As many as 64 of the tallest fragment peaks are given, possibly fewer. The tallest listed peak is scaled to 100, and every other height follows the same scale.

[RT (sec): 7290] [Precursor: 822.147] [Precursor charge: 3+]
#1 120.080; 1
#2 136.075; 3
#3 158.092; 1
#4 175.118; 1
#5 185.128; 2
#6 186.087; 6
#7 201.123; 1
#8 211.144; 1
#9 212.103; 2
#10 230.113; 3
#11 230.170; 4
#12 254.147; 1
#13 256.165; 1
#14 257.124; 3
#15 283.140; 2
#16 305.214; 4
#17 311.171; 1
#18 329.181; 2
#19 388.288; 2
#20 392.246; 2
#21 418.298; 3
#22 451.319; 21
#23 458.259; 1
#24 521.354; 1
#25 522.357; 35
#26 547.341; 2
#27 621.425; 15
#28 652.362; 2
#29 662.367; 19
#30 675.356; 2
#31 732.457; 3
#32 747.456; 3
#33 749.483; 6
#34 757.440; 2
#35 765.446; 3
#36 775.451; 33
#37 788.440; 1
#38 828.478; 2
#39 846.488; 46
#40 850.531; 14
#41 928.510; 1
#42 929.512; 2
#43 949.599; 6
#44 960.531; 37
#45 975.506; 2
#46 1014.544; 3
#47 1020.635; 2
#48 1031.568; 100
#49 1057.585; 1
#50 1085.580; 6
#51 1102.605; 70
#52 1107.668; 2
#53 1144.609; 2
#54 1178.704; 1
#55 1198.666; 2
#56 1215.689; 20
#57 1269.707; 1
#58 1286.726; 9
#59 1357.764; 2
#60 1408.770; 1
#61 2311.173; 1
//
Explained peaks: y1 +K[TMTpro] at 451.319, y2 +A at 522.357, y3 +V at 621.425, y4 +Q at 749.483, y5 +T at 850.531, y6 +V at 949.599, y7 +A at 1020.635, y8 +S at 1107.668, y9 +A at 1178.704, b1 +[TMTpro]-L at 418.298, b2 +E at 547.341, b3 +D at 662.367, b4 +I at 775.451, b5 +A at 846.488, b6 +N at 960.531, b7 +A at 1031.568, b8 +A at 1102.605, b9 +L at 1215.689, b10 +A at 1286.726, b11 +A at 1357.764, y4-NH3 at 732.457, b4-H2O at 757.440, b5-H2O at 828.478, b7-NH3 at 1014.544, b8-NH3 at 1085.580, b9-NH3 at 1198.666, b10-NH3 at 1269.707, a4 at 747.456, int. AN-CO at 158.092, int. IA at 185.128, int. AN at 186.087, int. VT at 201.123, int. TQ-H2O at 212.103, int. TQ at 230.113, int. AAL at 256.165, int. ANA at 257.124, int. VTQ-H2O at 311.171, int. VTQ at 329.181, whole tag at 305.214
ID: [TMTpro]-LEDIANAALAASAVTQVAK[TMTpro]
Assignment confidence: 0.99
Formula: C96[13C]14H188N24[15N]4O34; Bond coverage: 18 of 18; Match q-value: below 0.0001; From protein: Sec1 family domain-containing protein 1 (Scfd1, Q8BRF7); Protein's organism: Mus musculus; Measured neutral mass: 2463.419 Da

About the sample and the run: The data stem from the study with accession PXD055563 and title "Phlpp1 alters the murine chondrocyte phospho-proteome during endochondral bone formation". Sample from Mus musculus. Conditions of this sample: material: chondrocytes; extract: total protein (unenriched); fraction: 05. Proteins were cut into peptides with trypsin. Acquisition was done on Orbitrap Fusion Lumos.